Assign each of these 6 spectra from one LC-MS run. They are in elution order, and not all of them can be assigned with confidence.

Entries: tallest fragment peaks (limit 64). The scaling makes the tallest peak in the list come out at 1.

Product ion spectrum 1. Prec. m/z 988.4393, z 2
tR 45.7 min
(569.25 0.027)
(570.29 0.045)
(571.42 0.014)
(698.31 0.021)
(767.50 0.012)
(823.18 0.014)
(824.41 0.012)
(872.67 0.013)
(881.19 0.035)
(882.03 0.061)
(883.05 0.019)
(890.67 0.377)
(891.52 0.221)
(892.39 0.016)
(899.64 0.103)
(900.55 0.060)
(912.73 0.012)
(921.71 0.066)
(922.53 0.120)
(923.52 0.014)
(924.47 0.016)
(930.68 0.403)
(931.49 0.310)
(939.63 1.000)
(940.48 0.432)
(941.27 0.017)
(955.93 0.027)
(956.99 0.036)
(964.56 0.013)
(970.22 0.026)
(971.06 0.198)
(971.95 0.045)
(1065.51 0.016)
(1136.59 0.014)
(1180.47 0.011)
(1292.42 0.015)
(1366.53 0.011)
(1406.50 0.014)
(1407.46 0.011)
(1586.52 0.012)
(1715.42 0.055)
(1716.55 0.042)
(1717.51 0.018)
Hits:
1. LTLS[+79.9663]DGES[+79.9663]GEEKPTKPK: 90%
2. LT[+79.9663]LSDGES[+79.9663]GEEKPTKPK: 10%
Share of listed intensity explained: 32%
Organism: Mus musculus
Residues whose order the peaks leave open: L1-T2, L3-K12, P13-K17
What each peak is (top candidate):
(569.25 0.027) (b6-H3PO4)
(570.29 0.045) (y5)
(571.42 0.014) (y5 13C)
(698.31 0.021) (?)
(767.50 0.012) (?)
(823.18 0.014) (?)
(824.41 0.012) (?)
(872.67 0.013) (?)
(881.19 0.035) (y15^2)
(882.03 0.061) (?)
(883.05 0.019) (?)
(890.67 0.377) (?)
(891.52 0.221) (?)
(892.39 0.016) (?)
(899.64 0.103) (?)
(900.55 0.060) (?)
(912.73 0.012) (?)
(921.71 0.066) (?)
(922.53 0.120) (b9-H3PO4)
(923.52 0.014) (b9-H3PO4 13C)
(924.47 0.016) (?)
(930.68 0.403) (?)
(931.49 0.310) (?)
(939.63 1.000) (prec-H3PO4^2)
(940.48 0.432) (?)
(941.27 0.017) (?)
(955.93 0.027) (?)
(956.99 0.036) (?)
(964.56 0.013) (?)
(970.22 0.026) (?)
(971.06 0.198) (?)
(971.95 0.045) (?)
(1065.51 0.016) (?)
(1136.59 0.014) (?)
(1180.47 0.011) (b11-H3PO4)
(1292.42 0.015) (?)
(1366.53 0.011) (?)
(1406.50 0.014) (b12)
(1407.46 0.011) (b12 13C)
(1586.52 0.012) (?)
(1715.42 0.055) (?)
(1716.55 0.042) (?)
(1717.51 0.018) (?)

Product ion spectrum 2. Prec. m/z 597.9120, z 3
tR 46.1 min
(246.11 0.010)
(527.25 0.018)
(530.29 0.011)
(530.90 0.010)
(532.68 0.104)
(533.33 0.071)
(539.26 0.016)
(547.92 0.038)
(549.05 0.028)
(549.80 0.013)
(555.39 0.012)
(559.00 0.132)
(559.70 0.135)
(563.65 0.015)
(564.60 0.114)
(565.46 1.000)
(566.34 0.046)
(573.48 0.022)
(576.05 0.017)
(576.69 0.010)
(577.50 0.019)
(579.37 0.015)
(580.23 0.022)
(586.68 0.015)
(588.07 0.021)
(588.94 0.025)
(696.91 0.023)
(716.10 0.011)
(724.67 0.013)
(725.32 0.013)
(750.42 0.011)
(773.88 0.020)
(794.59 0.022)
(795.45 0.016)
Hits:
1. GWRPS[+79.9663]SREDS[+79.9663]VEAR: 55%
2. GWRPSS[+79.9663]REDS[+79.9663]VEAR: 30%
Organism: Mus musculus
What each peak is (top candidate):
(246.11 0.010) (?)
(527.25 0.018) (?)
(530.29 0.011) (?)
(530.90 0.010) (?)
(532.68 0.104) (?)
(533.33 0.071) (?)
(539.26 0.016) (?)
(547.92 0.038) (?)
(549.05 0.028) (?)
(549.80 0.013) (?)
(555.39 0.012) (?)
(559.00 0.132) (?)
(559.70 0.135) (?)
(563.65 0.015) (?)
(564.60 0.114) (y9^2)
(565.46 1.000) (prec-H3PO4^3)
(566.34 0.046) (?)
(573.48 0.022) (?)
(576.05 0.017) (?)
(576.69 0.010) (?)
(577.50 0.019) (?)
(579.37 0.015) (?)
(580.23 0.022) (?)
(586.68 0.015) (?)
(588.07 0.021) (?)
(588.94 0.025) (?)
(696.91 0.023) (y11^2)
(716.10 0.011) (?)
(724.67 0.013) (?)
(725.32 0.013) (?)
(750.42 0.011) (?)
(773.88 0.020) (?)
(794.59 0.022) (?)
(795.45 0.016) (?)

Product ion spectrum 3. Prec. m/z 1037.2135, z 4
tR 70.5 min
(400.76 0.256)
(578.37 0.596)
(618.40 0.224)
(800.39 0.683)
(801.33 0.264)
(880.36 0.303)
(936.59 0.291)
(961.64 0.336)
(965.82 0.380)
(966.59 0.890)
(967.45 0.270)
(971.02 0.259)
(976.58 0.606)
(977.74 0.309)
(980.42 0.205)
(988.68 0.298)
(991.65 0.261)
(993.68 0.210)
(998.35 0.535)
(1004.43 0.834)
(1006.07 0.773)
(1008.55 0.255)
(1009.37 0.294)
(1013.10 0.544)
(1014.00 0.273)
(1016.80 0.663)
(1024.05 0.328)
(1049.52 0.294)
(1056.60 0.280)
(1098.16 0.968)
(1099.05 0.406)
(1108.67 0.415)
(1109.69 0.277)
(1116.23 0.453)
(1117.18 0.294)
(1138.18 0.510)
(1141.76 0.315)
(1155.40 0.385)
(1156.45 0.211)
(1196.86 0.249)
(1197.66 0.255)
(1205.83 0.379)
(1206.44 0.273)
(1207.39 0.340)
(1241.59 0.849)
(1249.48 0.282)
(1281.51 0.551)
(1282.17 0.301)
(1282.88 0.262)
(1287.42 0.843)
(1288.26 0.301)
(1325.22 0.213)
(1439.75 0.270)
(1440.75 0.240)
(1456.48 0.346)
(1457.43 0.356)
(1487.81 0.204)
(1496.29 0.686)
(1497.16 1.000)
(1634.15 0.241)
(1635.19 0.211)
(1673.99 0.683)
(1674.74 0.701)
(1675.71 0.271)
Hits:
1. ASQPSPPAQEAGY[+79.9663]STLAQSYTPDHPSELPEEPSSPQER: 50%
2. ASQPS[+79.9663]PPAQEAGYSTLAQSYTPDHPSELPEEPSSPQER: 25%
What each peak is (top candidate):
(400.76 0.256) (y7^2)
(578.37 0.596) (y10^2)
(618.40 0.224) (?)
(800.39 0.683) (y7)
(801.33 0.264) (y7 13C)
(880.36 0.303) (?)
(936.59 0.291) (?)
(961.64 0.336) (?)
(965.82 0.380) (?)
(966.59 0.890) (?)
(967.45 0.270) (?)
(971.02 0.259) (?)
(976.58 0.606) (b19^2)
(977.74 0.309) (?)
(980.42 0.205) (?)
(988.68 0.298) (?)
(991.65 0.261) (?)
(993.68 0.210) (b10)
(998.35 0.535) (?)
(1004.43 0.834) (?)
(1006.07 0.773) (?)
(1008.55 0.255) (?)
(1009.37 0.294) (y26^3)
(1013.10 0.544) (?)
(1014.00 0.273) (?)
(1016.80 0.663) (?)
(1024.05 0.328) (?)
(1049.52 0.294) (?)
(1056.60 0.280) (?)
(1098.16 0.968) (y19^2)
(1099.05 0.406) (?)
(1108.67 0.415) (b21^2)
(1109.69 0.277) (?)
(1116.23 0.453) (?)
(1117.18 0.294) (?)
(1138.18 0.510) (?)
(1141.76 0.315) (y20^2)
(1155.40 0.385) (y10)
(1156.45 0.211) (y10 13C)
(1196.86 0.249) (?)
(1197.66 0.255) (?)
(1205.83 0.379) (y21^2)
(1206.44 0.273) (?)
(1207.39 0.340) (?)
(1241.59 0.849) (?)
(1249.48 0.282) (?)
(1281.51 0.551) (?)
(1282.17 0.301) (?)
(1282.88 0.262) (b24^2)
(1287.42 0.843) (y35^3)
(1288.26 0.301) (?)
(1325.22 0.213) (?)
(1439.75 0.270) (b27^2)
(1440.75 0.240) (?)
(1456.48 0.346) (?)
(1457.43 0.356) (?)
(1487.81 0.204) (?)
(1496.29 0.686) (b28^2)
(1497.16 1.000) (?)
(1634.15 0.241) (?)
(1635.19 0.211) (?)
(1673.99 0.683) (b31^2)
(1674.74 0.701) (?)
(1675.71 0.271) (?)

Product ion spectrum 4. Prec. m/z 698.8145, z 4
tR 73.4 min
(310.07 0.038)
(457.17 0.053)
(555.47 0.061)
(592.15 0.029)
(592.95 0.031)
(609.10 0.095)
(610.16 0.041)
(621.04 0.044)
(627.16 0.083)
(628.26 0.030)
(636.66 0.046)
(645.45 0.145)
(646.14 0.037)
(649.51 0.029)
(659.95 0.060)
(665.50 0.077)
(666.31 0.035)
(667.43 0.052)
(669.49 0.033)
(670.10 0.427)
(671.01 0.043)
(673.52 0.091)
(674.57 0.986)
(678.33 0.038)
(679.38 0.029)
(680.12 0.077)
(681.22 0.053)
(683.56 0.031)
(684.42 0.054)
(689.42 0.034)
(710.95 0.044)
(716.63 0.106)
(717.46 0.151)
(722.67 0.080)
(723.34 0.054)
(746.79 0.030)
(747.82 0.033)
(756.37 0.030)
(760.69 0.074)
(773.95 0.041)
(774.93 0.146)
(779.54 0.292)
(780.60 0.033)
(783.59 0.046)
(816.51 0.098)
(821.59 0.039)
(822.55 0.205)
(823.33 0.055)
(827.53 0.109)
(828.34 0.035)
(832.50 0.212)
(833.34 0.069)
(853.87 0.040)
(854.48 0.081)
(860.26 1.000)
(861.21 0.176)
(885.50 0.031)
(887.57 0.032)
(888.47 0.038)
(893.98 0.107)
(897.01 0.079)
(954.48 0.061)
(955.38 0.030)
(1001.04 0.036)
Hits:
1. LTLEGLEEDEDDDDDKVS[+79.9663]PTVLHK: 90%
2. LTLEGLEEDEDDDDDKVSPT[+79.9663]VLHK: 10%
Share of listed intensity explained: 53%
Organism: Mus musculus
Residues whose order the peaks leave open: G5-L6, D13-K24
What each peak is (top candidate):
(310.07 0.038) (?)
(457.17 0.053) (b4)
(555.47 0.061) (?)
(592.15 0.029) (?)
(592.95 0.031) (?)
(609.10 0.095) (?)
(610.16 0.041) (?)
(621.04 0.044) (?)
(627.16 0.083) (b6)
(628.26 0.030) (b6 13C)
(636.66 0.046) (?)
(645.45 0.145) (?)
(646.14 0.037) (?)
(649.51 0.029) (?)
(659.95 0.060) (?)
(665.50 0.077) (?)
(666.31 0.035) (?)
(667.43 0.052) (?)
(669.49 0.033) (?)
(670.10 0.427) (?)
(671.01 0.043) (?)
(673.52 0.091) (?)
(674.57 0.986) (prec-H3PO4^4)
(678.33 0.038) (?)
(679.38 0.029) (?)
(680.12 0.077) (?)
(681.22 0.053) (?)
(683.56 0.031) (?)
(684.42 0.054) (?)
(689.42 0.034) (?)
(710.95 0.044) (?)
(716.63 0.106) (?)
(717.46 0.151) (y12^2)
(722.67 0.080) (?)
(723.34 0.054) (?)
(746.79 0.030) (?)
(747.82 0.033) (?)
(756.37 0.030) (b7)
(760.69 0.074) (?)
(773.95 0.041) (?)
(774.93 0.146) (y13^2)
(779.54 0.292) (y20^3)
(780.60 0.033) (?)
(783.59 0.046) (?)
(816.51 0.098) (?)
(821.59 0.039) (?)
(822.55 0.205) (y21^3)
(823.33 0.055) (?)
(827.53 0.109) (?)
(828.34 0.035) (?)
(832.50 0.212) (y14^2)
(833.34 0.069) (?)
(853.87 0.040) (?)
(854.48 0.081) (?)
(860.26 1.000) (y22^3)
(861.21 0.176) (?)
(885.50 0.031) (b8)
(887.57 0.032) (?)
(888.47 0.038) (?)
(893.98 0.107) (y23^3)
(897.01 0.079) (y15^2)
(954.48 0.061) (y16^2)
(955.38 0.030) (?)
(1001.04 0.036) (b18-H3PO4^2)

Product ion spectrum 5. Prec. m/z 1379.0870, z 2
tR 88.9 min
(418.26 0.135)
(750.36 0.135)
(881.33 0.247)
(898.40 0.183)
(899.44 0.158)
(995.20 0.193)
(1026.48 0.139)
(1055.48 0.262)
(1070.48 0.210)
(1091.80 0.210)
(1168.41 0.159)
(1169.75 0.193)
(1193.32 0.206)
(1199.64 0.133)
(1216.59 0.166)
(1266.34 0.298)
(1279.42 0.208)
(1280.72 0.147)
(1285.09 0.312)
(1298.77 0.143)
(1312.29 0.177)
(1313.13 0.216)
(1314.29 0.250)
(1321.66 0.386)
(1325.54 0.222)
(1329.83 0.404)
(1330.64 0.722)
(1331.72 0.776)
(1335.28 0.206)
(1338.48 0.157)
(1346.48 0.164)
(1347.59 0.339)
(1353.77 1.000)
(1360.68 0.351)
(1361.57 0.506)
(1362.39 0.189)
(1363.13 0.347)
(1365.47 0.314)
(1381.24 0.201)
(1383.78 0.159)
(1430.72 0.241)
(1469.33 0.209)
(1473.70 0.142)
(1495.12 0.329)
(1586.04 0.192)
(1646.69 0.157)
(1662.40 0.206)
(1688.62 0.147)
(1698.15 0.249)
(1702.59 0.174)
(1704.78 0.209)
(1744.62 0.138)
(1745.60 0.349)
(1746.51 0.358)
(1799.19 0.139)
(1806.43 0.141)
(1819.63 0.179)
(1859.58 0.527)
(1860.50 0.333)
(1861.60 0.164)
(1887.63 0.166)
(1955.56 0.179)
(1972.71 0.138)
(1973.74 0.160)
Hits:
1. NEDLAELLNGM[+15.9949]DEELDS[+79.9663]PEELGTK: 85%
Share of listed intensity explained: 30%
Organism: Mus musculus
Residues whose order the peaks leave open: N1-L7, D16-E20, L21-K24
What each peak is:
(418.26 0.135) (y4)
(750.36 0.135) (?)
(881.33 0.247) (b8-NH3)
(898.40 0.183) (b8)
(899.44 0.158) (?)
(995.20 0.193) (?)
(1026.48 0.139) (?)
(1055.48 0.262) (y9)
(1070.48 0.210) (y10-H3PO4)
(1091.80 0.210) (?)
(1168.41 0.159) (y10)
(1169.75 0.193) (?)
(1193.32 0.206) (?)
(1199.64 0.133) (y11-H3PO4 or b11-NH3)
(1216.59 0.166) (b11)
(1266.34 0.298) (?)
(1279.42 0.208) (?)
(1280.72 0.147) (?)
(1285.09 0.312) (?)
(1298.77 0.143) (?)
(1312.29 0.177) (?)
(1313.13 0.216) (?)
(1314.29 0.250) (?)
(1321.66 0.386) (?)
(1325.54 0.222) (?)
(1329.83 0.404) (prec-H3PO4^2)
(1330.64 0.722) (?)
(1331.72 0.776) (b12)
(1335.28 0.206) (?)
(1338.48 0.157) (?)
(1346.48 0.164) (?)
(1347.59 0.339) (?)
(1353.77 1.000) (?)
(1360.68 0.351) (?)
(1361.57 0.506) (?)
(1362.39 0.189) (?)
(1363.13 0.347) (?)
(1365.47 0.314) (?)
(1381.24 0.201) (?)
(1383.78 0.159) (?)
(1430.72 0.241) (?)
(1469.33 0.209) (?)
(1473.70 0.142) (?)
(1495.12 0.329) (?)
(1586.04 0.192) (?)
(1646.69 0.157) (?)
(1662.40 0.206) (?)
(1688.62 0.147) (y14)
(1698.15 0.249) (?)
(1702.59 0.174) (b15)
(1704.78 0.209) (?)
(1744.62 0.138) (?)
(1745.60 0.349) (y15)
(1746.51 0.358) (y15 13C)
(1799.19 0.139) (?)
(1806.43 0.141) (?)
(1819.63 0.179) (?)
(1859.58 0.527) (y16)
(1860.50 0.333) (y16 13C)
(1861.60 0.164) (?)
(1887.63 0.166) (?)
(1955.56 0.179) (?)
(1972.71 0.138) (y17)
(1973.74 0.160) (y17 13C)

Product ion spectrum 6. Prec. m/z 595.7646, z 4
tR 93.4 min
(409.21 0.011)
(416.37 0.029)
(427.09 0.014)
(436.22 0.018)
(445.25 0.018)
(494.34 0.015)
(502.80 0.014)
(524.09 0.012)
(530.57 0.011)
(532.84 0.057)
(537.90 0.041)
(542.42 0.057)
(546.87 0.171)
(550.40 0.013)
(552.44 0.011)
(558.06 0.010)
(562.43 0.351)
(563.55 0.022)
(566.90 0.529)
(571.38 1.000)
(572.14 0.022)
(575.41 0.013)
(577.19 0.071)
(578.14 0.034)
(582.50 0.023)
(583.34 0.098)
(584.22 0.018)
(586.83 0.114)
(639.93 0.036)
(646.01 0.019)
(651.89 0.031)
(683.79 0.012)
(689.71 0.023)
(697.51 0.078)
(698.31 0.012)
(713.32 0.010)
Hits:
1. ELALS[+79.9663]S[+79.9663]PEDLTQDFEELKR: 90%
Share of listed intensity explained: 43%
Organism: Mus musculus
Residues whose order the peaks leave open: E1-E8, Q12-E16, L17-R19
What each peak is:
(409.21 0.011) (?)
(416.37 0.029) (y3)
(427.09 0.014) (?)
(436.22 0.018) (?)
(445.25 0.018) (?)
(494.34 0.015) (?)
(502.80 0.014) (?)
(524.09 0.012) (?)
(530.57 0.011) (?)
(532.84 0.057) (y8^2)
(537.90 0.041) (?)
(542.42 0.057) (?)
(546.87 0.171) (?)
(550.40 0.013) (?)
(552.44 0.011) (?)
(558.06 0.010) (?)
(562.43 0.351) (?)
(563.55 0.022) (?)
(566.90 0.529) (?)
(571.38 1.000) (prec-H3PO4^4)
(572.14 0.022) (?)
(575.41 0.013) (?)
(577.19 0.071) (?)
(578.14 0.034) (?)
(582.50 0.023) (?)
(583.34 0.098) (y9^2)
(584.22 0.018) (?)
(586.83 0.114) (?)
(639.93 0.036) (y10^2)
(646.01 0.019) (?)
(651.89 0.031) (?)
(683.79 0.012) (?)
(689.71 0.023) (?)
(697.51 0.078) (y11^2)
(698.31 0.012) (?)
(713.32 0.010) (?)

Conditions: Derived from Mus musculus. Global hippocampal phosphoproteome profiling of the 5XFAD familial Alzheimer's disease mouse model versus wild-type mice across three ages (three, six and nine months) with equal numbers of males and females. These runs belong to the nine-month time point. Sample details: material: hippocampus; time: 9 months of age; extract: TiO2-enriched phosphopeptides. Proteins were digested with trypsin. Setup: LTQ Orbitrap Elite, CID. Fragment tolerance: 0.5 m/z.